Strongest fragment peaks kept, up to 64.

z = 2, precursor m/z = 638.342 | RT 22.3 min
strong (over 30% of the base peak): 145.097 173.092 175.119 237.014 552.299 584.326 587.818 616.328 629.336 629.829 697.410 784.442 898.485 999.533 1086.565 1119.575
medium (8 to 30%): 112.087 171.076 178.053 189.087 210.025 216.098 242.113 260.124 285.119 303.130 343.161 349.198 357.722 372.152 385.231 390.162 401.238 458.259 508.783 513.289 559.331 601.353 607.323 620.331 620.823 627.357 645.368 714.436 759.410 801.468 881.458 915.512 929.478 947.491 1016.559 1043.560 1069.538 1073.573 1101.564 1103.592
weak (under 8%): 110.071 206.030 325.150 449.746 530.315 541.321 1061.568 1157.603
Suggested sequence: TASTNSIAQARR
Confidence: firm
Could also be: none close
Calculated monoisotopic mass: 1274.6691 Da
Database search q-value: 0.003
Species: Mus musculus
Fragment ions: 175.119: y1; 530.315: y4; 601.353: y5; 714.436: y6; 357.722: y6(2+); 801.468: y7; 401.238: y7(2+); 915.512: y8; 458.259: y8(2+); 1016.559: y9; 508.783: y9(2+); 1103.592: y10; 552.299: y10(2+); 587.818: y11(2+); 173.092: b2; 260.124: b3; 1101.564: b11; 385.231: y3-NH3; 513.289: y4-NH3; 584.326: y5-NH3; 697.410: y6-NH3; 784.442: y7-NH3; 898.485: y8-NH3; 449.746: y8-NH3(2+); 999.533: y9-NH3; 1086.565: y10-NH3; 1157.603: y11-NH3; 242.113: b3-H2O; 343.161: b4-H2O; 145.097: a2; 1073.573: a11; 629.336: p-H2O(2+); 629.829: p-NH3(2+); 171.076: ST-H2O internal; 189.087: ST internal; 216.098: TN internal; 285.119: STN-H2O internal; 303.130: STN internal; 390.162: STNS internal; 112.087: imm. R-NH3

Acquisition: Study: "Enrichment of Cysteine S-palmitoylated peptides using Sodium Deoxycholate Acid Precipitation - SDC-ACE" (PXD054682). Species in the dataset: Acyrthosiphon pisum and Mus musculus. Protease for the digest: trypsin. Fragmentation: HCD.